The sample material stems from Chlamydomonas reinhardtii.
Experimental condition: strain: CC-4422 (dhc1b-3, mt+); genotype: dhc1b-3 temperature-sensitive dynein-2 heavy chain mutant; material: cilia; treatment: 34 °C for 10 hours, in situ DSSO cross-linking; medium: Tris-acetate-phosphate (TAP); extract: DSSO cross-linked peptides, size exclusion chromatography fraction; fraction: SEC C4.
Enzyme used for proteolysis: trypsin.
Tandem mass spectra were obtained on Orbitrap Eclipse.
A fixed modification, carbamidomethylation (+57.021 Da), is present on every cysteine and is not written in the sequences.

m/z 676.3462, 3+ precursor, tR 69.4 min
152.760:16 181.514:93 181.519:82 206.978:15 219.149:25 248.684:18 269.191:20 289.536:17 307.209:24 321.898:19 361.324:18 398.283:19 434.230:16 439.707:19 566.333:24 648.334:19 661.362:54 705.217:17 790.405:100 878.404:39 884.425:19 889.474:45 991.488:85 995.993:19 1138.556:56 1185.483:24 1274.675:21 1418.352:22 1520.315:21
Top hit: KFADGFPDLFVENATSIR 90%
Formula: C93H139N23O28
Calculated monoisotopic mass: 2026.0160 Da
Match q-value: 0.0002
From protein: ribose-phosphate diphosphokinase (CHLRE_09g394550v5, A0A2K3DD97)
Location: 67-84
Taxon: Chlamydomonas reinhardtii
Matched peaks:
790.405 → y(7)
991.488 → b(9)
1138.556 → b(10)
661.362 → y(6)
889.474 → y(8)
878.404 → b(8)
439.707 → b(8)^2